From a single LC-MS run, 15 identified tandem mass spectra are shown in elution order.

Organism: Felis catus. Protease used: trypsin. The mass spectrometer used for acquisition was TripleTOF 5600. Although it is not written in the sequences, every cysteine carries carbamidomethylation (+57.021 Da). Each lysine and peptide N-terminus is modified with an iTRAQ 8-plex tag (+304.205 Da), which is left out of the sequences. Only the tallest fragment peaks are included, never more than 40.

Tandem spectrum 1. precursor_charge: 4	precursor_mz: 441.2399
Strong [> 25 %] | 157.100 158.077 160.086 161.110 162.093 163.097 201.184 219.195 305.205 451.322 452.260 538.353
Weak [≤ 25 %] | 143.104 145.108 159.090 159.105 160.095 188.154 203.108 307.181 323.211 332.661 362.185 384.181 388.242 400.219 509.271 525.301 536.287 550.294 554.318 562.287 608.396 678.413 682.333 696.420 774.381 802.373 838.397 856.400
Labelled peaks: 451.322 [y1]; 525.301 [a2]; 538.353 [y2]; 678.413 [y4-H2O]; 682.333 [b3]; 696.420 [y4]; 838.397 [b5-H2O]; 856.400 [b5]
First choice: M[Oxidation]TESSLPSASK (very strong)
PTMs: oxidation on M1
Elemental formula: C60[13C]14H128N18[15N]2O26S

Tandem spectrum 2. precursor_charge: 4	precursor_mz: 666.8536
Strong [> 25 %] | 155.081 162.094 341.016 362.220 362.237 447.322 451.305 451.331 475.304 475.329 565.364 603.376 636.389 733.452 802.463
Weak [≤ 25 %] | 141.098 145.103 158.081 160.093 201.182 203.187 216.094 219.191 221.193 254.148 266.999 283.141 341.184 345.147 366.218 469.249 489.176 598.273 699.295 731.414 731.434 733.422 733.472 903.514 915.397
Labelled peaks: 254.148 [int(PGV)]; 283.141 [int(NPA)]; 341.184 [int(PGVS)]; 362.237 [b1]; 447.322 [a2]; 565.364 [y2]; 603.376 [b3]; 636.389 [y3]; 731.434 [b4]; 733.452 [y4]; 802.463 [b5]; 903.514 [b6]
First choice: GIQQATPGVSQETSENPANK (strong)
PTMs: only the fixed ones
Elemental formula: C98[13C]14H186N32[15N]2O40

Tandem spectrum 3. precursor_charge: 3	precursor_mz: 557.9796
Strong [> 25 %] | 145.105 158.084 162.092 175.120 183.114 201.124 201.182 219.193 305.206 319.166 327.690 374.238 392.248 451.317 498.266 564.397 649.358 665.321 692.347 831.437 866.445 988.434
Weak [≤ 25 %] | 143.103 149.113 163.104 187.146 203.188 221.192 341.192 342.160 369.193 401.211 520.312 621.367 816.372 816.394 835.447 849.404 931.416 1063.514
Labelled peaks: 392.248 [b1]; 451.317 [y1]; 520.312 [b2]; 564.397 [y2]; 621.367 [a3]; 649.358 [b3]; 831.437 [b5-H2O]
First choice: SQELSSGDLK (very strong)
PTMs: only the fixed ones
Elemental formula: C57[13C]14H122N18[15N]2O25

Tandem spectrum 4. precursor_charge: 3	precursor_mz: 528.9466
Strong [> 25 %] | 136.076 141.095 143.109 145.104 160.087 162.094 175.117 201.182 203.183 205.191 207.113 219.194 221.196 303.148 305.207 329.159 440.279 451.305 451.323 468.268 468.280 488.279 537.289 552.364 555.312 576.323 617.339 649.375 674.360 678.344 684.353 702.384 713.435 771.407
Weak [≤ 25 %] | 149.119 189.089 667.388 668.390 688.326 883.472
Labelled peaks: 136.076 [Y immonium]; 440.279 [a1]; 451.323 [y1]; 468.280 [b1]; 537.289 [b2-H2O]; 552.364 [y2]; 555.312 [b2]; 649.375 [y3-H2O]; 667.388 [y3]; 702.384 [b3]; 771.407 [b4-H2O]; 883.472 [y5]
First choice: YSFSEDTK (very strong)
PTMs: only the fixed ones
Elemental formula: C57[13C]14H109N15[15N]2O23

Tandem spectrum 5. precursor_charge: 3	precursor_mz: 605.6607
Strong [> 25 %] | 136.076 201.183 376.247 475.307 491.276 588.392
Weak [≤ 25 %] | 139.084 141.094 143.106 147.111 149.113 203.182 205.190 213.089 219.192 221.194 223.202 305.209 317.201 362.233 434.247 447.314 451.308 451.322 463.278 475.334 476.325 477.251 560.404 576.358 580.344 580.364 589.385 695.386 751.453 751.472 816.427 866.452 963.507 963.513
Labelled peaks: 362.233 [b1]; 463.278 [a2]; 491.276 [b2]; 963.507 [b6]
First choice: GELPDFQDGTK (strong)
PTMs: only the fixed ones
Elemental formula: C66[13C]14H127N19[15N]2O26

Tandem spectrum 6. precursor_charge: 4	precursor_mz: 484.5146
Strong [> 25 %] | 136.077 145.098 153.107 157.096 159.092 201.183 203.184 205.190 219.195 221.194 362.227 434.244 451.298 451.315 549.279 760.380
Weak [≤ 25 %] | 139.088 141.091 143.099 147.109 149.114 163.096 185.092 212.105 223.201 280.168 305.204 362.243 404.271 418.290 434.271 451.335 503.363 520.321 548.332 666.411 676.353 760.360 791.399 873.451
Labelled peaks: 136.077 [Y immonium]; 159.092 [W immonium]; 362.227 [b1]; 451.315 [y1]; 520.321 [a2]; 791.399 [b4]; 873.451 [b5-NH3]
First choice: GWQDVTATSAYK (strong)
PTMs: only the fixed ones
Elemental formula: C73[13C]14H135N21[15N]2O26

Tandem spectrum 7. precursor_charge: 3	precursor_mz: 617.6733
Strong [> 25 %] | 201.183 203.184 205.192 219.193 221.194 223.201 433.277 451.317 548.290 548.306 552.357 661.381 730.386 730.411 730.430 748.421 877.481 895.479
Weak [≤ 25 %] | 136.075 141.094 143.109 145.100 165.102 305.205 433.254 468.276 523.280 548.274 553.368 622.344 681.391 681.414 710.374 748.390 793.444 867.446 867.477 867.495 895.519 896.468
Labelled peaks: 433.277 [b1]; 451.317 [y1]; 548.306 [b2]; 552.357 [y2]; 661.381 [b3]; 681.414 [y3]; 730.411 [b4-H2O]; 748.421 [b4]; 867.495 [a5]; 877.481 [b5-H2O]; 895.479 [b5]
First choice: QDLSFFQETK (very strong)
PTMs: only the fixed ones
Elemental formula: C70[13C]14H131N19[15N]2O25

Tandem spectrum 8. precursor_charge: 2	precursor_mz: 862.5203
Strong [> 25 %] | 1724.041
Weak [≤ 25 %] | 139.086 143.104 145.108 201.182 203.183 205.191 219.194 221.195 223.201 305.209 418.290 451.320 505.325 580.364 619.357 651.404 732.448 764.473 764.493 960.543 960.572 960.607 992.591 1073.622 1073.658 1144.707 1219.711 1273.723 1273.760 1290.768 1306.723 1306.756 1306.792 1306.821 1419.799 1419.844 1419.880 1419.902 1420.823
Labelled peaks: 418.290 [b1]; 451.320 [y1]; 505.325 [b2]; 580.364 [y2]; 651.404 [y3]; 732.448 [b5]; 764.473 [y4]; 960.572 [b7]; 992.591 [y6]; 1073.658 [b8]; 1144.707 [b9]; 1219.711 [y9]; 1273.723 [b10]; 1306.756 [y10]; 1724.041 [parent]
First choice: ISGGLEVLAEK (very strong)
PTMs: only the fixed ones
Elemental formula: C63[13C]14H134N18[15N]2O23

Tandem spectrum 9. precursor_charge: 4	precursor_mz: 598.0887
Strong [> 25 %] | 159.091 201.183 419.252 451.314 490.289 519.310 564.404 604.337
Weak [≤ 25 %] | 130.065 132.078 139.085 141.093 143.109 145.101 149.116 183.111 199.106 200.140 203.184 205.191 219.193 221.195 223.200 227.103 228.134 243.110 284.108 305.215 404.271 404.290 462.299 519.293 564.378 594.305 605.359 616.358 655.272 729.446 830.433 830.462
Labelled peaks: 159.091 [W immonium]; 199.106 [int(PE-CO)]; 200.140 [int(QV-CO)]; 227.103 [int(PE)]; 228.134 [int(QV)]; 243.110 [int(NQ)]; 419.252 [b1]; 451.314 [y1]; 462.299 [a2]; 490.289 [b2]; 564.404 [y2]; 604.337 [b3]; 830.433 [b5]
First choice: NANPEWNQVINLQIK (strong)
PTMs: only the fixed ones
Elemental formula: C93[13C]14H173N29[15N]2O30

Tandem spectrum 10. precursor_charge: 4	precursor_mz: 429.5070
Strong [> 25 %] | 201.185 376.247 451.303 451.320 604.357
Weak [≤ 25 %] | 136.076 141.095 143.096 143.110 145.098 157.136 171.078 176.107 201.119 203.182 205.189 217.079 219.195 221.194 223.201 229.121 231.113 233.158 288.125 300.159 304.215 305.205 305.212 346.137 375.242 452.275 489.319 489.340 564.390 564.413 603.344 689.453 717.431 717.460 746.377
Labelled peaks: 305.212 [intact tag]; 376.247 [b1]; 451.320 [y1]; 489.340 [b2]; 564.413 [y2]; 604.357 [b3]; 689.453 [a4]; 717.431 [b4]
First choice: AIDLFTDAIK (very strong)
PTMs: only the fixed ones
Elemental formula: C65[13C]14H131N17[15N]2O22

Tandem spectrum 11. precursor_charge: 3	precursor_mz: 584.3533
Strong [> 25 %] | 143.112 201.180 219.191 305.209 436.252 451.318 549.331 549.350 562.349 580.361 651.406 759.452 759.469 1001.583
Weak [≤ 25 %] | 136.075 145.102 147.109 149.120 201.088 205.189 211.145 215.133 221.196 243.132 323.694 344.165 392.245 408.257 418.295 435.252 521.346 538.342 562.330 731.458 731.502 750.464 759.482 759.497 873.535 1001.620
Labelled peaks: 201.088 [int(AE)]; 211.145 [int(LP)]; 243.132 [int(LE)]; 305.209 [intact tag]; 408.257 [a1]; 436.252 [b1]; 451.318 [y1]; 521.346 [a2]; 549.331 [b2]; 562.349 [y2-H2O]; 580.361 [y2]; 651.406 [y3]; 750.464 [y4]; 759.469 [b4]; 1001.583 [b6]
First choice: MLPLLEVAEK (very strong)
PTMs: only the fixed ones
Elemental formula: C66[13C]14H139N17[15N]2O21S

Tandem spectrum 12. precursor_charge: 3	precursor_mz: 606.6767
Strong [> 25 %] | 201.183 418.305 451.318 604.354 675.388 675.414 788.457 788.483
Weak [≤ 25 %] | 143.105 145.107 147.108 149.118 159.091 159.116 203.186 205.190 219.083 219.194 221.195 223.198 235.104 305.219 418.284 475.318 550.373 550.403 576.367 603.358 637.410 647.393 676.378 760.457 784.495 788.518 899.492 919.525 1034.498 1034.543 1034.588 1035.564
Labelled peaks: 418.305 [b1]; 451.318 [y1]; 475.318 [b2]; 576.367 [a3]; 604.354 [b3]; 637.410 [y3]; 675.388 [b4]; 784.495 [y4]; 788.483 [b5]; 919.525 [b6]; 1034.543 [b7]
First choice: LGEALMDFSVK (very strong)
PTMs: only the fixed ones
Elemental formula: C68[13C]14H136N18[15N]2O23S

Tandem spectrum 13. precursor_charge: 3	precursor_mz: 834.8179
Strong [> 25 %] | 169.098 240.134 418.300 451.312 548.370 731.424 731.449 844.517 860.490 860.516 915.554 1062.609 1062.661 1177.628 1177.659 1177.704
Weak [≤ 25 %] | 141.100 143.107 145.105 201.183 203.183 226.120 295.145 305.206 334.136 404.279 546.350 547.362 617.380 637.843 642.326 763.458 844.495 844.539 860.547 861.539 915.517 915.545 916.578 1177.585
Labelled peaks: 141.100 [int(PA-CO)]; 169.098 [int(PA)]; 226.120 [int(PGA)]; 240.134 [int(PAA)]; 334.136 [int(AFD)]; 418.300 [b1]; 451.312 [y1]; 546.350 [b2]; 548.370 [y2]; 617.380 [b3]; 731.424 [b4]; 763.458 [y5]; 844.517 [b5]; 860.516 [y6]; 915.554 [b6]; 1062.609 [b7]; 1177.659 [b8]
First choice: LQANLAFDPAALLPGASPK (very strong)
PTMs: only the fixed ones
Elemental formula: C101[13C]14H188N28[15N]2O31

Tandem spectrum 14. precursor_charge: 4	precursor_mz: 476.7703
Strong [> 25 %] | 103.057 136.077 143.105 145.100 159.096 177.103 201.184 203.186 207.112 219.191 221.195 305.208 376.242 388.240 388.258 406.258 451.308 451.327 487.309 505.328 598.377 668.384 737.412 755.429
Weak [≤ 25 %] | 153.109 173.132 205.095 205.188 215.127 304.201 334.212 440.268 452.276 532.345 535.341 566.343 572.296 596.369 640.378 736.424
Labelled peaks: 136.077 [Y immonium]; 334.212 [y3-H2O(2+)]; 406.258 [b1]; 451.327 [y1]; 487.309 [b2-H2O]; 505.328 [b2]; 598.377 [y2]; 668.384 [b3]; 737.412 [b4-H2O]; 755.429 [b4]
First choice: TVYSIFGFSFK (very strong)
PTMs: only the fixed ones
Elemental formula: C79[13C]14H138N18[15N]2O22

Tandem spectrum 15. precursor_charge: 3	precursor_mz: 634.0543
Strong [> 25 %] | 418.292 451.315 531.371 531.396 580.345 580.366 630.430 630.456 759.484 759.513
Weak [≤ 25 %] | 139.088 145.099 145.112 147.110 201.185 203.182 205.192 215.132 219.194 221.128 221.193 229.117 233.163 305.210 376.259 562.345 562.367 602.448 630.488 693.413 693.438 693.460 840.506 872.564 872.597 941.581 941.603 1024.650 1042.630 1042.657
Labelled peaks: 229.117 [int(VE)]; 305.210 [intact tag]; 418.292 [b1]; 451.315 [y1]; 531.371 [b2]; 562.345 [y2-H2O]; 602.448 [a3]; 693.438 [y3]; 759.484 [b4]; 840.506 [y4]; 872.564 [b5]; 941.603 [b6-H2O]; 1042.630 [b7-H2O]
First choice: ILVELSTFLEK (very strong)
PTMs: only the fixed ones
Elemental formula: C75[13C]14H150N18[15N]2O24